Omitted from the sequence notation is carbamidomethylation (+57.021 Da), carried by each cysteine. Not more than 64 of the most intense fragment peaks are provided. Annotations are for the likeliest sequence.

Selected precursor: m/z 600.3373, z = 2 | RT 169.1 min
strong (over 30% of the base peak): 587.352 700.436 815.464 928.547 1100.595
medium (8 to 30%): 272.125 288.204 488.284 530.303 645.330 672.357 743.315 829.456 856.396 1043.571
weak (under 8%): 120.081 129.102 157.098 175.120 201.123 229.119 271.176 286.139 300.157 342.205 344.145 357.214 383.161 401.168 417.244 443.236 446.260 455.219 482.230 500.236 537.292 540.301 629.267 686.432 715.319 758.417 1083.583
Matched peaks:
y(1) 175.120
y(2) 288.204
y(3) 417.244
y(4) 488.284
y(5) 587.352
y(6) 700.436
y(7) 815.464
y(8) 928.547
y(9) 1043.571
y(10) 1100.595
b(2) 157.098
b(3) 272.125
b(5) 500.236
y(2)-NH3 271.176
y(6)-NH3++ 342.205
b(5)-H2O 482.230
a(2) 129.102
int DL-CO 201.123
int DL 229.119
int GDL 286.139
int VAE 300.157
int DLD 344.145
int GDLD 401.168
Sequences that fit:
1. VGDLDLVAELR [0.99]
Modifications: none
Chemical formula: C52H90N14O18
Error: +3.6 ppm
Matched intensity: 79%
Bond coverage: 10 of 10
Organism: Toxoplasma gondii
Neutral mass: 1198.660 Da
Residues the ladder does not order: none
Looks chimeric with: AHFDTGNLLALDLQNR (3+), giving y(4) 530.303, b(6) 629.267, y(5) 645.330, b(7) 743.315, y(6) 758.417, y(7) 829.456, b(8) 856.396

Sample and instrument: Organisms in this study: Homo sapiens and Toxoplasma gondii RH. The sample: strain: RH AP2XII-1 mAID / AP2XI-2 mAID; material: infected human foreskin fibroblast cells; genotype: AP2XII-1 and AP2XI-2 conditional double knockdown (auxin-inducible degron); treatment: indole-3-acetic acid (AP2 depletion); time: 48 h; medium: DMEM with 10% fetal bovine serum. Proteins were subjected to digestion with trypsin. Acquisition was done on Q Exactive HF.